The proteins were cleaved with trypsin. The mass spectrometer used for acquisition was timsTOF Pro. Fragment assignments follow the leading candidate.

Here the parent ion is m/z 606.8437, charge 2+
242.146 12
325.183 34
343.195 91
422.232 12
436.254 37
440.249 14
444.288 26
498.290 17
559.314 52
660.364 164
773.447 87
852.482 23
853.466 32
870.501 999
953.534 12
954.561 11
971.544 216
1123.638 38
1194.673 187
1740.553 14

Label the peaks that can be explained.
b3 242.146, b4-18 325.183, b4 343.195, b5-18 422.232, b5 440.249, y4 444.288, y5 559.314, y6 660.364, y7 773.447, y8-18 852.482, y8-17 853.466, y8 870.501, y9-18 953.534, y9 971.544, y11-18 1123.638

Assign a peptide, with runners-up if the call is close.
1. AGLTPLTDVIGR	near certain

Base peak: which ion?
The ion observed at m/z 870.501 is y8. It represents the last 8 residues (PLTDVIGR), charge 1+.

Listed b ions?
b3, b4 and b5.